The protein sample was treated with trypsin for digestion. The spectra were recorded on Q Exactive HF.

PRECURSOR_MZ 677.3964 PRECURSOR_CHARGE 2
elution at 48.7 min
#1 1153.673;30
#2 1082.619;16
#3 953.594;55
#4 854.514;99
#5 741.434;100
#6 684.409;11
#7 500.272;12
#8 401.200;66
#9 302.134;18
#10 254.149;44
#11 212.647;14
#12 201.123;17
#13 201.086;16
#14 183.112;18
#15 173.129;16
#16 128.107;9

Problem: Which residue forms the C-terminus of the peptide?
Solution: Lysine, K.

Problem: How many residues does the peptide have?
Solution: The peptide is 13 residues long.

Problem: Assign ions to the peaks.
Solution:
y7	741.434
y8	854.514
b4	401.200
y9	953.594
b3-H2O	254.149
y11	1153.673
b2-H2O	183.112
internal-TAE	302.134
b2	201.123
y10	1082.619
a2	173.129
internal-AE	201.086
b5	500.272
y6	684.409

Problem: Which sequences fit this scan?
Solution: VTAEVIGNLRGPK
Estimated confidence: very high, 99%